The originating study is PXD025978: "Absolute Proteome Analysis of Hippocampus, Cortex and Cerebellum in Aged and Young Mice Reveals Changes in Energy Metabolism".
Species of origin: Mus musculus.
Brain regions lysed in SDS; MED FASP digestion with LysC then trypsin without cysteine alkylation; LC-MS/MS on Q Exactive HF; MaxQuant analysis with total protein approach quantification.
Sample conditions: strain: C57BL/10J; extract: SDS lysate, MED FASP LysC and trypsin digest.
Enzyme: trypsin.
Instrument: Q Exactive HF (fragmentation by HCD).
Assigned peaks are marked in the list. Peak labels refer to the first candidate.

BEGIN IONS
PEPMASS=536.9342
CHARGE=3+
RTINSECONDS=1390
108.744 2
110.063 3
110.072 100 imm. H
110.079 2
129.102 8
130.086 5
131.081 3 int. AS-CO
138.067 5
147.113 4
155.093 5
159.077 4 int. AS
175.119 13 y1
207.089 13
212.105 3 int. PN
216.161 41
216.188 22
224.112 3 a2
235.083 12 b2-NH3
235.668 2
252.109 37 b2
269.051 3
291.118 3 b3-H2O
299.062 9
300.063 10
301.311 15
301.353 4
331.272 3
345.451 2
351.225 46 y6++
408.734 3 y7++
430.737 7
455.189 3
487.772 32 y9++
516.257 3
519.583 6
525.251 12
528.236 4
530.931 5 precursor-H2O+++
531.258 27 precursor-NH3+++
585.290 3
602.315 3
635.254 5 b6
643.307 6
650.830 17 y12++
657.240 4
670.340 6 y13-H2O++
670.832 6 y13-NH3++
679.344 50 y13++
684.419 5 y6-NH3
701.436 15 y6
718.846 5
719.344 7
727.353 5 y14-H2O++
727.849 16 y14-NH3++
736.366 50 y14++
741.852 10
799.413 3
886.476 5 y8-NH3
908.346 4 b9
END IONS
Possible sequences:
* HNGPNDASDGTVRLR [near certain]
Mods: none
Chemical formula: C64H105N25O24
Theoretical neutral mass: 1607.7764 Da
Explained intensity: 67%
Bonds covered: 7 of 14
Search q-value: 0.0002
Protein match: Heterogeneous nuclear ribonucleoprotein H3 (Hnrnph3, D3Z3N4)
Protein positions: 7-21
Protein's organism: Mus musculus
Measured neutral mass: 1607.781 Da